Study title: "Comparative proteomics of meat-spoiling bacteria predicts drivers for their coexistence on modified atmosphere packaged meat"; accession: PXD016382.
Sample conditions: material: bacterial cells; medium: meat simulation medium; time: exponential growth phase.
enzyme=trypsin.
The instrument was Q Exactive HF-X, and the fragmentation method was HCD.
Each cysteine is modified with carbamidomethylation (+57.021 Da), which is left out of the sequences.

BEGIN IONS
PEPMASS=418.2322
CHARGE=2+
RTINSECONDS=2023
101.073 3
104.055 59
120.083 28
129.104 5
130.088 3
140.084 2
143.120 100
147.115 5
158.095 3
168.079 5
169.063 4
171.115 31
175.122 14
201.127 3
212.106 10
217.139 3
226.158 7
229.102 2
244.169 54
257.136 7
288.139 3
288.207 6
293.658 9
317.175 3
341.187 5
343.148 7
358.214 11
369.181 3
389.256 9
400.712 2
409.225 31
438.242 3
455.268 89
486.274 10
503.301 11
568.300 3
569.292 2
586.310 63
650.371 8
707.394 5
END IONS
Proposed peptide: QGFNTLR
Chance of being right: 99%
Other candidates: n/a
Elemental formula: C36H58N12O11
Precursor error: +18.0 ppm
Bond coverage: 6 of 6
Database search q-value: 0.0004
Observed mass: 834.450 Da
Residues the ladder does not order: none
Explained peaks:
a1 101.07
immonium F 120.08
a2 158.10
b2-H2O 168.08
b2-NH3 169.06
y1 175.12
y2 288.21
y5-NH3++ 317.18
y3 389.26
prec-H2O++ 409.23
y4-NH3 486.27
y4 503.30
y5 650.37
y6 707.39